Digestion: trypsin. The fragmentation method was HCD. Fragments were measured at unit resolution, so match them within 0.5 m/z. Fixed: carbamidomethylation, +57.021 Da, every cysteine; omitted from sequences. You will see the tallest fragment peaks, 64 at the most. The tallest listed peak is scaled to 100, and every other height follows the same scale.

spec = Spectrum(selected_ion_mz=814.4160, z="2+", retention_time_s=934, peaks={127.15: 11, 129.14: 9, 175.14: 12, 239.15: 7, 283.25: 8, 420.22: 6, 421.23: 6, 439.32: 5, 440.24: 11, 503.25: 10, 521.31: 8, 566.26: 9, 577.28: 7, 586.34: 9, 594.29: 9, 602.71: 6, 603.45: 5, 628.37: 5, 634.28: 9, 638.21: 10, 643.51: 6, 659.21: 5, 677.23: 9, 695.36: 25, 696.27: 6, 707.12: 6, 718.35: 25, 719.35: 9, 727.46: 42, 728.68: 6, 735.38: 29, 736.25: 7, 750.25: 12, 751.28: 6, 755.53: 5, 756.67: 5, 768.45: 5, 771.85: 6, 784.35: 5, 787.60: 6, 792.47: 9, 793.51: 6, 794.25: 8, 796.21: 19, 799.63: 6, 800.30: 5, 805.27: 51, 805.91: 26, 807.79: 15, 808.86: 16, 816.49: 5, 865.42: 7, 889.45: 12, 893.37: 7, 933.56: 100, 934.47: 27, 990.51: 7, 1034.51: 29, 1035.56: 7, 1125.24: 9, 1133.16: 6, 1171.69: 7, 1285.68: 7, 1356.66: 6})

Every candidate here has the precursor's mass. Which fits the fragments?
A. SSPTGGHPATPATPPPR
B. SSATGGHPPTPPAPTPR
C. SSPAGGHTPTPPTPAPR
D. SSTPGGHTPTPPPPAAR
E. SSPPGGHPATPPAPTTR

Candidate C: SSPAGGHTPTPPTPAPR.

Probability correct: 99%
Identified fragments: y9 = 933.56, precursor-18^2 = 805.27, y15^2 or b16^2 = 727.46, y10 = 1034.51, y7 = 735.38, y9 iso1 = 934.47, b8 = 695.36, y1 or b2 = 175.14, y4 = 440.24, y6 = 638.21, y13-18^2 or b14-18^2 = 634.28, b8-18 = 677.23, b9 = 792.47, a7 = 566.26, y11^2 = 586.34, b7 = 594.29, y10 iso1 = 1035.56, b10 = 893.37, y7 iso1 = 736.25, b11 = 990.51, y11 = 1171.69, a10 = 865.42, b8 iso1 = 696.27, b6-18 = 439.32